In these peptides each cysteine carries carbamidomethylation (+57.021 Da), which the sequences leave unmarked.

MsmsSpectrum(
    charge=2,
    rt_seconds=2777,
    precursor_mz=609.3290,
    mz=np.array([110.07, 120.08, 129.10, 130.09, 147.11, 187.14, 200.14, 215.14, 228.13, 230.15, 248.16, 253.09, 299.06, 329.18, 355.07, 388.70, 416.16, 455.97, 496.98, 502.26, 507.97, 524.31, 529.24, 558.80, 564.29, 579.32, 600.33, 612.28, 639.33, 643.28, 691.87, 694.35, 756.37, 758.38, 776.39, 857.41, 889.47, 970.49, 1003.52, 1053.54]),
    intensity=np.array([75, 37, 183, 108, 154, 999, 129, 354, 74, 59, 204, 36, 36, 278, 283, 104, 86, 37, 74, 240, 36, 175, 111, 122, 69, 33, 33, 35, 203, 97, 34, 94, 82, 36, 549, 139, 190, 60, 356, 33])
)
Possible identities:
- TLNIHDYLTK (confidence 99%)
Formula: C55H88N14O17
Calculated monoisotopic mass: 1216.6452 Da
Mass error: -1.4 ppm
Backbone bonds with an ion: 9 of 9
Protein: Anaphase-promoting complex subunit 1 (ANAPC1, Q9H1A4)
Fragment annotation: immonium H (110.07); y1-H2O (129.10); y1-NH3 (130.09); y1 (147.11); a2 (187.14); LN-CO internal (200.14); b2 (215.14); LN internal (228.13); y2-H2O (230.15); y2 (248.16); HD internal (253.09); b3 (329.18); y6++ (388.70); HDY internal (416.16); y8++ (502.26); y4 (524.31); IHDY internal (529.24); y9++ (558.80); b5 (579.32); p-H2O++ (600.33); y5 (639.33); b6 (694.35); y6-H2O (758.38); y6 (776.39); b7 (857.41); y7 (889.47); b8 (970.49); y8 (1003.52); b9-H2O (1053.54)

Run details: Derived from Homo sapiens. These are HCD spectra.